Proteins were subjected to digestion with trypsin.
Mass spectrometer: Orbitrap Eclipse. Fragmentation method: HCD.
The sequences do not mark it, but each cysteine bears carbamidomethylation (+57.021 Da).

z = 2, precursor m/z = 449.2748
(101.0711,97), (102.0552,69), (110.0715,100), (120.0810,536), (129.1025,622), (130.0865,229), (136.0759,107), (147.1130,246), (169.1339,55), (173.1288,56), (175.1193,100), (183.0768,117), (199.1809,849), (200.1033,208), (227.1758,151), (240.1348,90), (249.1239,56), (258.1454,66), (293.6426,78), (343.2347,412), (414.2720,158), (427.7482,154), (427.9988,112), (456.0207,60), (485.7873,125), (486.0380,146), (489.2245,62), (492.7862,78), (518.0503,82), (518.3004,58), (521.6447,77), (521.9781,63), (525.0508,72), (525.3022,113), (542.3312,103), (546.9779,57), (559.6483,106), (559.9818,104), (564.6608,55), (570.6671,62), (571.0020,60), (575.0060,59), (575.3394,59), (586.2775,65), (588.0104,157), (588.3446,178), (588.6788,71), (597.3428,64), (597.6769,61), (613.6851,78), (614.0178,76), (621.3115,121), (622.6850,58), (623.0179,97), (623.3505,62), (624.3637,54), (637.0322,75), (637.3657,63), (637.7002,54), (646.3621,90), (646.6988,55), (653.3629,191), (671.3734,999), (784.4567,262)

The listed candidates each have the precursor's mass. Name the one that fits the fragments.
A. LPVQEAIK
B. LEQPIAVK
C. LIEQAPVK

C: LIEQAPVK. The number of matched b and y ions is 3 for A, 2 for B and 7 for C.

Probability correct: 99%
Fragment annotation: {"y1": 147.1130, "y3": 343.2347, "y4": 414.2720, "y5": 542.3312, "y6": 671.3734, "y7": 784.4567, "b2": 227.1758, "y1-H2O": 129.1025, "y1-NH3": 130.0865, "y5-NH3": 525.3022, "y6-H2O": 653.3629, "a2": 199.1809, "internal-QA": 200.1033, "imm(Q)": 101.0711, "imm(E)": 102.0552}